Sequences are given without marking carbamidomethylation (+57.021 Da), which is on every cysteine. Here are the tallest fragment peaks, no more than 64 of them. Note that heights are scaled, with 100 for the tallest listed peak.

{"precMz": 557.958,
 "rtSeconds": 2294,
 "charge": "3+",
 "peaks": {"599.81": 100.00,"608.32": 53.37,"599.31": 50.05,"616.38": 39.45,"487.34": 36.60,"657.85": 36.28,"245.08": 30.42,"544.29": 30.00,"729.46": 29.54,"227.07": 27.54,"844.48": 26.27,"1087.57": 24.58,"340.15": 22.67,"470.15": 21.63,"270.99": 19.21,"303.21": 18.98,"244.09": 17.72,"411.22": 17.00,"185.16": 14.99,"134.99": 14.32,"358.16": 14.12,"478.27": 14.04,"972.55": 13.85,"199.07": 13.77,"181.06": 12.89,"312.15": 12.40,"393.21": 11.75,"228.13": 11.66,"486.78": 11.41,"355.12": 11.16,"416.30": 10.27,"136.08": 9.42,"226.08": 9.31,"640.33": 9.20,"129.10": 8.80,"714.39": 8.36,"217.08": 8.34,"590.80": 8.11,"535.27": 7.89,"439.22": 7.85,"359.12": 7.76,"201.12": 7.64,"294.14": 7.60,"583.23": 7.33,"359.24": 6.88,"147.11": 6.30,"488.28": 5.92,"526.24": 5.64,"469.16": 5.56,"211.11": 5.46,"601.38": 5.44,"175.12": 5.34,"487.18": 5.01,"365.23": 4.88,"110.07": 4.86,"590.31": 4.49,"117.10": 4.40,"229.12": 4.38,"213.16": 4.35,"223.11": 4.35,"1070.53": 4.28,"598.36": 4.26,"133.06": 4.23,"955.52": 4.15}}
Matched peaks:
y1	147.11
y2	303.21
y3	416.30
y4	487.34
y5	616.38
y6	729.46
y6^2	365.23
y7	844.48
y8	972.55
y8^2	486.78
y9	1087.57
y9^2	544.29
y10^2	608.32
y11^2	657.85
y12^2	714.39
b2	245.08
b3	358.16
y1-H2O	129.10
y5-H2O	598.36
y8-NH3	955.52
y8-NH3^2	478.27
y10-H2O^2	599.31
y10-NH3^2	599.81
b2-H2O	227.07
b3-H2O	340.15
b4-H2O	439.22
a2	217.08
internal-LV-CO	185.16
internal-DL-CO	201.12
internal-LV	213.16
internal-VQ	228.13
internal-DL	229.12
internal-QD	244.09
internal-DQD	359.12
internal-QDQD	487.18
ID: EDLVQDQDLEAIRK - very high, 99%
PTMs: none; Formula: C70H118N20O27; Monoisotopic mass: 1670.8475 Da; Cleavages seen: 12 of 13; Organism: Homo sapiens

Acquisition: The sample was prepared from Homo sapiens. Peptides were produced with trypsin as the protease. Acquired with HCD fragmentation.